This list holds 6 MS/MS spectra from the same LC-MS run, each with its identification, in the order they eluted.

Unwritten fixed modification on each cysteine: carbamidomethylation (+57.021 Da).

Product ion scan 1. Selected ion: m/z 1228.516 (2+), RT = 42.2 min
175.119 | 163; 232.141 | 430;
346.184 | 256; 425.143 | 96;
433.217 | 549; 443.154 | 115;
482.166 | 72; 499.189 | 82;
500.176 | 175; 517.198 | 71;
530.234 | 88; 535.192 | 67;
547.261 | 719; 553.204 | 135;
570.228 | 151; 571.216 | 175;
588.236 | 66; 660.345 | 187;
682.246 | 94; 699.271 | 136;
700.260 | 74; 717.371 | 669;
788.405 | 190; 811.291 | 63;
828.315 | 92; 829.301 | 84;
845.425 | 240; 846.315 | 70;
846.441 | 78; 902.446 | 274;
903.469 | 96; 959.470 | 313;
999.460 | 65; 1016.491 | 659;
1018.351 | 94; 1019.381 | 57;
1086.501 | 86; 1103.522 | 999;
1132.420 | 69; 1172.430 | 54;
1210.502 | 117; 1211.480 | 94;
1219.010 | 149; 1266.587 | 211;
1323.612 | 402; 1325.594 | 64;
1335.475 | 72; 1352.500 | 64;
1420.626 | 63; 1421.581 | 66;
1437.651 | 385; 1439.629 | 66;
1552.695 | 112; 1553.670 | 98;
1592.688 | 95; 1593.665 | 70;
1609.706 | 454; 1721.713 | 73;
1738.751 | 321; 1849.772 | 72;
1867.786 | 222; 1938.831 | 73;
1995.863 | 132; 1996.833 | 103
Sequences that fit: {"GGSSGNGAEEGDNGYSGGGGAGLNSNGR as its M+1 isotope": "99%"}
From protein: Uncharacterized protein (NEMVEDRAFT_v1g243682, A7S917)
Protein positions: 406-433
Observed mass: 2455.017 Da (M+1 peak)
Peak assignments:
175.119 | 163 y1; 232.141 | 430 y2;
346.184 | 256 y3; 425.143 | 96 unknown;
433.217 | 549 y4; 443.154 | 115 b6-NH3;
482.166 | 72 unknown; 499.189 | 82 b7-H2O;
500.176 | 175 b7-NH3; 517.198 | 71 b7;
530.234 | 88 y5-NH3; 535.192 | 67 unknown;
547.261 | 719 y5; 553.204 | 135 unknown;
570.228 | 151 b8-H2O; 571.216 | 175 b8-NH3;
588.236 | 66 b8; 660.345 | 187 y6;
682.246 | 94 unknown; 699.271 | 136 b9-H2O;
700.260 | 74 b9-NH3; 717.371 | 669 y7;
788.405 | 190 y8; 811.291 | 63 unknown;
828.315 | 92 b10-H2O; 829.301 | 84 b10-NH3;
845.425 | 240 y9; 846.315 | 70 b10;
846.441 | 78 unknown; 902.446 | 274 y10;
903.469 | 96 unknown; 959.470 | 313 y11;
999.460 | 65 y12-NH3; 1016.491 | 659 y12;
1018.351 | 94 unknown; 1019.381 | 57 unknown;
1086.501 | 86 y13-NH3; 1103.522 | 999 y13;
1132.420 | 69 b13; 1172.430 | 54 unknown;
1210.502 | 117 unknown; 1211.480 | 94 unknown;
1219.010 | 149 p-H2O^2+; 1266.587 | 211 y14;
1323.612 | 402 y15; 1325.594 | 64 unknown;
1335.475 | 72 b15-NH3; 1352.500 | 64 b15;
1420.626 | 63 y16-NH3; 1421.581 | 66 unknown;
1437.651 | 385 y16; 1439.629 | 66 unknown;
1552.695 | 112 y17; 1553.670 | 98 unknown;
1592.688 | 95 y18-NH3; 1593.665 | 70 unknown;
1609.706 | 454 y18; 1721.713 | 73 y19-NH3;
1738.751 | 321 y19; 1849.772 | 72 y20-H2O;
1867.786 | 222 y20; 1938.831 | 73 y21;
1995.863 | 132 y22; 1996.833 | 103 unknown

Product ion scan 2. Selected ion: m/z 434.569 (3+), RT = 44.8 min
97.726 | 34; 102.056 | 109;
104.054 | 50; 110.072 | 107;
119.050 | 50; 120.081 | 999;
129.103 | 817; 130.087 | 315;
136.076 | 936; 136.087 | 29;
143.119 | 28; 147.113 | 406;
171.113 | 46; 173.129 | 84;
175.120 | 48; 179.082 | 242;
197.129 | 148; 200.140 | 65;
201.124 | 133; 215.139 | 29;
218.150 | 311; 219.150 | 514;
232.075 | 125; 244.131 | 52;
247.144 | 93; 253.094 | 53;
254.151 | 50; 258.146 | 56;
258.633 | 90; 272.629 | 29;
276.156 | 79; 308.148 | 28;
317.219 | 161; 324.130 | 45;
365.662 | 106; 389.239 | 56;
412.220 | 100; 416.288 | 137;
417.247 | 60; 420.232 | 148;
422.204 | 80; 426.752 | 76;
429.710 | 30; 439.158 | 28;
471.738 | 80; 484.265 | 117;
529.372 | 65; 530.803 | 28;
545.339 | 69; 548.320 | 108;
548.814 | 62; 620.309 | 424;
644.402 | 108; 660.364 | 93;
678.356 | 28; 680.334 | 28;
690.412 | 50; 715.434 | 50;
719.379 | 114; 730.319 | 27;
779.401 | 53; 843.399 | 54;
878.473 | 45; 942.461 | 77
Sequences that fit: {"(carb)-YKDHADIVVAK": "85%"}
From protein: Protein disulfide-isomerase (NEMVEDRAFT_v1g118540, A7SHH5)
Protein positions: 411-421
Observed mass: 1300.685 Da
Peak assignments:
97.726 | 34 unknown; 102.056 | 109 unknown;
104.054 | 50 unknown; 110.072 | 107 imm(H);
119.050 | 50 unknown; 120.081 | 999 unknown;
129.103 | 817 y1-H2O; 130.087 | 315 y1-NH3;
136.076 | 936 imm(Y); 136.087 | 29 unknown;
143.119 | 28 unknown; 147.113 | 406 y1;
171.113 | 46 unknown; 173.129 | 84 unknown;
175.120 | 48 unknown; 179.082 | 242 a1;
197.129 | 148 unknown; 200.140 | 65 y2-H2O;
201.124 | 133 y2-NH3; 215.139 | 29 unknown;
218.150 | 311 y2; 219.150 | 514 unknown;
232.075 | 125 unknown; 244.131 | 52 unknown;
247.144 | 93 unknown; 253.094 | 53 unknown;
254.151 | 50 unknown; 258.146 | 56 unknown;
258.633 | 90 unknown; 272.629 | 29 unknown;
276.156 | 79 unknown; 308.148 | 28 unknown;
317.219 | 161 y3; 324.130 | 45 internal-DHA;
365.662 | 106 unknown; 389.239 | 56 unknown;
412.220 | 100 unknown; 416.288 | 137 y4;
417.247 | 60 unknown; 420.232 | 148 unknown;
422.204 | 80 a3; 426.752 | 76 y8^2+;
429.710 | 30 unknown; 439.158 | 28 internal-DHAD;
471.738 | 80 unknown; 484.265 | 117 y9^2+;
529.372 | 65 y5; 530.803 | 28 unknown;
545.339 | 69 unknown; 548.320 | 108 unknown;
548.814 | 62 unknown; 620.309 | 424 unknown;
644.402 | 108 y6; 660.364 | 93 unknown;
678.356 | 28 unknown; 680.334 | 28 unknown;
690.412 | 50 unknown; 715.434 | 50 y7;
719.379 | 114 unknown; 730.319 | 27 unknown;
779.401 | 53 unknown; 843.399 | 54 unknown;
878.473 | 45 unknown; 942.461 | 77 unknown

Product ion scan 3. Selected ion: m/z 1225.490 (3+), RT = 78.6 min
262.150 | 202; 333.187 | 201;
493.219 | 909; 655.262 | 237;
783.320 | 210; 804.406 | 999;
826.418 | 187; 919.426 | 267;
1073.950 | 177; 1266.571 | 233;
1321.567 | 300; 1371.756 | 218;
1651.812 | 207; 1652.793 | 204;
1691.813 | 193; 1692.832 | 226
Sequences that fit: {"NSGHCVQQQQVCDFTDDCGDGTDEDPTLCASR as its M+2 isotope": "85%"}
From protein: MAM and LDL-receptor class A domain-containing protein (NEMVEDRAFT_v1g239043, A7RL31)
Protein positions: 3423-3454
Observed mass: 3673.448 Da (M+2 peak)
Peak assignments:
262.150 | 202 y2; 333.187 | 201 y3;
493.219 | 909 y4; 655.262 | 237 b6;
783.320 | 210 b7; 804.406 | 999 y7;
826.418 | 187 unknown; 919.426 | 267 y8;
1073.950 | 177 unknown; 1266.571 | 233 b11;
1321.567 | 300 y12; 1371.756 | 218 unknown;
1651.812 | 207 unknown; 1652.793 | 204 unknown;
1691.813 | 193 unknown; 1692.832 | 226 unknown

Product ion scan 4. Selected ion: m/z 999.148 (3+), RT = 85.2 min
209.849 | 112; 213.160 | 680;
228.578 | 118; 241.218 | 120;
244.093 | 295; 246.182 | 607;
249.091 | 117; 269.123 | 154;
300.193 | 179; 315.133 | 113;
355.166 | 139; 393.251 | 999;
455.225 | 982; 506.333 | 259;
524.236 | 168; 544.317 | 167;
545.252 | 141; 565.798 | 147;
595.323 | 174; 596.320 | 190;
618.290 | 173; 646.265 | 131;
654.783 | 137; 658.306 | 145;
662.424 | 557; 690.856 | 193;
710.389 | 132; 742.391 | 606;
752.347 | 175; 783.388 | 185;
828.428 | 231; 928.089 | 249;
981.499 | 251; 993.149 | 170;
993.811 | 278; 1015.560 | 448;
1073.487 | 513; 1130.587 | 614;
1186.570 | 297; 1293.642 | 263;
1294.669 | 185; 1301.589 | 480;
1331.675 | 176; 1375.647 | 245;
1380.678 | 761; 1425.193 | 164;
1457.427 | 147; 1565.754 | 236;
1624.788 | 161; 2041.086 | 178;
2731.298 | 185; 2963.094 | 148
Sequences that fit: {"LVSTGHFGGGCINEGQSYDTDHGVIFVK as its M+1 isotope": "95%"}
From protein: protein-ribulosamine 3-kinase (NEMVEDRAFT_v1g166358, A7S4K9)
Protein positions: 23-50
Observed mass: 2994.422 Da (M+1 peak)
Peak assignments:
209.849 | 112 unknown; 213.160 | 680 b2;
228.578 | 118 unknown; 241.218 | 120 unknown;
244.093 | 295 internal-NE; 246.182 | 607 y2;
249.091 | 117 unknown; 269.123 | 154 unknown;
300.193 | 179 b3; 315.133 | 113 internal-EGQ;
355.166 | 139 unknown; 393.251 | 999 y3;
455.225 | 982 unknown; 506.333 | 259 y4;
524.236 | 168 unknown; 544.317 | 167 unknown;
545.252 | 141 unknown; 565.798 | 147 y10^2+;
595.323 | 174 b6; 596.320 | 190 unknown;
618.290 | 173 unknown; 646.265 | 131 unknown;
654.783 | 137 unknown; 658.306 | 145 unknown;
662.424 | 557 y6; 690.856 | 193 unknown;
710.389 | 132 unknown; 742.391 | 606 b7;
752.347 | 175 unknown; 783.388 | 185 y14^2+;
828.428 | 231 unknown; 928.089 | 249 y26^3+;
981.499 | 251 unknown; 993.149 | 170 unknown;
993.811 | 278 unknown; 1015.560 | 448 y9;
1073.487 | 513 b11; 1130.587 | 614 y10;
1186.570 | 297 b12; 1293.642 | 263 y11;
1294.669 | 185 unknown; 1301.589 | 480 b25^2+;
1331.675 | 176 unknown; 1375.647 | 245 unknown;
1380.678 | 761 y12; 1425.193 | 164 unknown;
1457.427 | 147 unknown; 1565.754 | 236 y14;
1624.788 | 161 unknown; 2041.086 | 178 unknown;
2731.298 | 185 unknown; 2963.094 | 148 unknown

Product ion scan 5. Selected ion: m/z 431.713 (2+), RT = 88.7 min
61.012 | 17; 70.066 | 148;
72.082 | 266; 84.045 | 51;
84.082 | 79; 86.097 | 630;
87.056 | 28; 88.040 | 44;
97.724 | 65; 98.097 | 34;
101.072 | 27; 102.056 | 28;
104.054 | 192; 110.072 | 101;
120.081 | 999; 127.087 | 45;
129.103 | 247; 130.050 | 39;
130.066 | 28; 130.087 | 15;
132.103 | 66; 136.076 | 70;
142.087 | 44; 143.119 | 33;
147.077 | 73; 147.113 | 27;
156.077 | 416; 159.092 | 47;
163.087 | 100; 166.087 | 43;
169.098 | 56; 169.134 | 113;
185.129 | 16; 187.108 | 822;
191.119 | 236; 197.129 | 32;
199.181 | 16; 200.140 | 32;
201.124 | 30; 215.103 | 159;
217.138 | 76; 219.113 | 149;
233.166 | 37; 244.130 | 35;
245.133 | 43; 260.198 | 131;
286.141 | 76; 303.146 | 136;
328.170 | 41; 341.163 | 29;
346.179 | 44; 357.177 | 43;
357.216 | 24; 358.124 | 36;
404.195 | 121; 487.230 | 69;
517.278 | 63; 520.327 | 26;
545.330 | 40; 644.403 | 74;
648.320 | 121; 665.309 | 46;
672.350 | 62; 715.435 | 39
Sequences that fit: {"DVMITFH": "95%"}
From protein: Protein NDRG3 (NEMVEDRAFT_v1g247562, A7SUY2)
Protein positions: 40-46
Observed mass: 861.411 Da
Peak assignments:
61.012 | 17 unknown; 70.066 | 148 unknown;
72.082 | 266 imm(V); 84.045 | 51 unknown;
84.082 | 79 unknown; 86.097 | 630 imm(L/I);
87.056 | 28 unknown; 88.040 | 44 a1;
97.724 | 65 unknown; 98.097 | 34 unknown;
101.072 | 27 unknown; 102.056 | 28 unknown;
104.054 | 192 imm(M); 110.072 | 101 imm(H);
120.081 | 999 imm(F); 127.087 | 45 unknown;
129.103 | 247 unknown; 130.050 | 39 unknown;
130.066 | 28 unknown; 130.087 | 15 unknown;
132.103 | 66 unknown; 136.076 | 70 unknown;
142.087 | 44 unknown; 143.119 | 33 unknown;
147.077 | 73 unknown; 147.113 | 27 unknown;
156.077 | 416 y1; 159.092 | 47 unknown;
163.087 | 100 unknown; 166.087 | 43 unknown;
169.098 | 56 unknown; 169.134 | 113 unknown;
185.129 | 16 unknown; 187.108 | 822 a2;
191.119 | 236 unknown; 197.129 | 32 unknown;
199.181 | 16 unknown; 200.140 | 32 unknown;
201.124 | 30 unknown; 215.103 | 159 b2;
217.138 | 76 internal-MI-CO; 219.113 | 149 unknown;
233.166 | 37 unknown; 244.130 | 35 unknown;
245.133 | 43 internal-MI; 260.198 | 131 unknown;
286.141 | 76 unknown; 303.146 | 136 y2;
328.170 | 41 internal-MIT-H2O; 341.163 | 29 unknown;
346.179 | 44 internal-MIT; 357.177 | 43 unknown;
357.216 | 24 unknown; 358.124 | 36 unknown;
404.195 | 121 y3; 487.230 | 69 unknown;
517.278 | 63 y4; 520.327 | 26 unknown;
545.330 | 40 unknown; 644.403 | 74 unknown;
648.320 | 121 y5; 665.309 | 46 unknown;
672.350 | 62 unknown; 715.435 | 39 unknown

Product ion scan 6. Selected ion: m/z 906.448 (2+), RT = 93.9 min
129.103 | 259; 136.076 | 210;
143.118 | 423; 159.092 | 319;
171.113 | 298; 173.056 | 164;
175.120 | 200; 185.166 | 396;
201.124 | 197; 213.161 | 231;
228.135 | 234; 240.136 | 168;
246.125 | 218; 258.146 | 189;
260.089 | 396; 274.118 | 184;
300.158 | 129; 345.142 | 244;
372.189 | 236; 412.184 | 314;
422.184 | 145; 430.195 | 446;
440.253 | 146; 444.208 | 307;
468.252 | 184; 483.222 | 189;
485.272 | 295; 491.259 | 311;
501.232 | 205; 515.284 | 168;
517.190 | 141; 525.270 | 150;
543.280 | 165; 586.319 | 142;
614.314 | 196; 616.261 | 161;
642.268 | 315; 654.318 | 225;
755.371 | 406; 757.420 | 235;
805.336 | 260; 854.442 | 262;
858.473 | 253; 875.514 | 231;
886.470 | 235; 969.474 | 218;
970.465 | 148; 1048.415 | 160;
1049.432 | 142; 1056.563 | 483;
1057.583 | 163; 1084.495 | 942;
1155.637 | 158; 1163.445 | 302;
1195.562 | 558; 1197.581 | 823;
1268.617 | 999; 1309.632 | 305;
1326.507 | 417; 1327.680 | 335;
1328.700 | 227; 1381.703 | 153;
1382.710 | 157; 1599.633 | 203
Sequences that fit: {"GISGDIAIDDVTYTNTR as its M+1 isotope": "99%"}
From protein: Uncharacterized protein (NEMVEDRAFT_v1g198667, A7RL30)
Protein positions: 3989-4005
Observed mass: 1810.881 Da (M+1 peak)
Peak assignments:
129.103 | 259 unknown; 136.076 | 210 imm(Y);
143.118 | 423 a2; 159.092 | 319 unknown;
171.113 | 298 b2; 173.056 | 164 internal-GD;
175.120 | 200 y1; 185.166 | 396 unknown;
201.124 | 197 internal-IS; 213.161 | 231 unknown;
228.135 | 234 unknown; 240.136 | 168 b3-H2O;
246.125 | 218 unknown; 258.146 | 189 b3;
260.089 | 396 internal-SGD; 274.118 | 184 unknown;
300.158 | 129 internal-DIA; 345.142 | 244 unknown;
372.189 | 236 unknown; 412.184 | 314 b5-H2O;
422.184 | 145 unknown; 430.195 | 446 b5;
440.253 | 146 unknown; 444.208 | 307 unknown;
468.252 | 184 unknown; 483.222 | 189 unknown;
485.272 | 295 unknown; 491.259 | 311 y4;
501.232 | 205 unknown; 515.284 | 168 a6;
517.190 | 141 unknown; 525.270 | 150 b6-H2O;
543.280 | 165 b6; 586.319 | 142 a7;
614.314 | 196 b7; 616.261 | 161 unknown;
642.268 | 315 unknown; 654.318 | 225 y5;
755.371 | 406 y6; 757.420 | 235 unknown;
805.336 | 260 unknown; 854.442 | 262 y7;
858.473 | 253 unknown; 875.514 | 231 unknown;
886.470 | 235 unknown; 969.474 | 218 y8;
970.465 | 148 unknown; 1048.415 | 160 unknown;
1049.432 | 142 unknown; 1056.563 | 483 unknown;
1057.583 | 163 unknown; 1084.495 | 942 y9;
1155.637 | 158 unknown; 1163.445 | 302 unknown;
1195.562 | 558 unknown; 1197.581 | 823 y10;
1268.617 | 999 y11; 1309.632 | 305 unknown;
1326.507 | 417 unknown; 1327.680 | 335 unknown;
1328.700 | 227 unknown; 1381.703 | 153 y12;
1382.710 | 157 y12 isotope; 1599.633 | 203 unknown

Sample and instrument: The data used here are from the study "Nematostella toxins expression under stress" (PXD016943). Organism(s): Nematostella vectensis. The sample: material: whole polyps (3 females pooled); strain: North Carolina population; treatment: control (20 °C, normal conditions). The protease here was trypsin. Data were collected with HCD fragmentation on Q Exactive.